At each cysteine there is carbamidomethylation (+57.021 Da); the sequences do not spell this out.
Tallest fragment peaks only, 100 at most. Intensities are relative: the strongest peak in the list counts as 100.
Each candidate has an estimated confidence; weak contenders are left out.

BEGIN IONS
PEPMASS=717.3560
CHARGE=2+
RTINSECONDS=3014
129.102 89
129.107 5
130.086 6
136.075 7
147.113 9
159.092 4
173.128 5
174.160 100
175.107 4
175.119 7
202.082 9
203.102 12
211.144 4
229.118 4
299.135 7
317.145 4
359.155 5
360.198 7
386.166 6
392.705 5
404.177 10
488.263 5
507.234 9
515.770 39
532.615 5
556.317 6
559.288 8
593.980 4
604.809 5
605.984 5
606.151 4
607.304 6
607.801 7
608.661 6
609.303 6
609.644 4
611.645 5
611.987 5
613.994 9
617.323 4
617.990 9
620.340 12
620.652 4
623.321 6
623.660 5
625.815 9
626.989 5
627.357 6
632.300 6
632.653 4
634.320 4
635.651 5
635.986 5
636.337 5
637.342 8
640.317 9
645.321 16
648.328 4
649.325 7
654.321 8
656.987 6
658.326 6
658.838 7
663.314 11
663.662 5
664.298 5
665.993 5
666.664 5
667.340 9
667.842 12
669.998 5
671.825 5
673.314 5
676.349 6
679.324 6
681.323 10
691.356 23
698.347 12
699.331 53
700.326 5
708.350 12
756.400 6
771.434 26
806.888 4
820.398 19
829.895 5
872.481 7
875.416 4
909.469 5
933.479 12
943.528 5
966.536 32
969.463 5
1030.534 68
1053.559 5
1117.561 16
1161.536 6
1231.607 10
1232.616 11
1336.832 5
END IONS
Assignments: y1 175.119, y3 360.198, y4 507.234, y6 691.356, y7 820.398, y8 933.479, y9 1030.534, y9^2+ 515.770, y10 1117.561, y10^2+ 559.288, y11 1231.607, b2 203.102, b3 317.145, b4 404.177, y5-CH4SO 556.317, y6-CH4SO 627.357, y7-CH4SO 756.400, y9-CH4SO 966.536, y11-H2O^2+ 607.304, y11-NH3^2+ 607.801, b3-H2O 299.135, b4-H2O 386.166, b9-H2O 909.469, a2 175.107, parent-H2O^2+ 708.350, y11 13C 1232.616
Candidate: TTNSPLEAIM[Oxidation]NAR
Posterior probability: 0.99
Alternatives: n/a
Formula: C58H100N18O22S
Calculated mass: 1432.6980 Da
Precursor error: -0.4 ppm
Matched intensity: 34%
Bond coverage: 9 of 12
Neutral mass: 1432.697 Da
Order taken from the database: A8-I9, N11-A12

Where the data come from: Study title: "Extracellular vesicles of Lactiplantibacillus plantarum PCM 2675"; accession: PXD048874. Sample details: organism: Lactiplantibacillus plantarum; strain: PCM 2675; material: extracellular vesicles; medium: MRS agar. The proteins underwent trypsin digestion. Acquired on Q Exactive HF.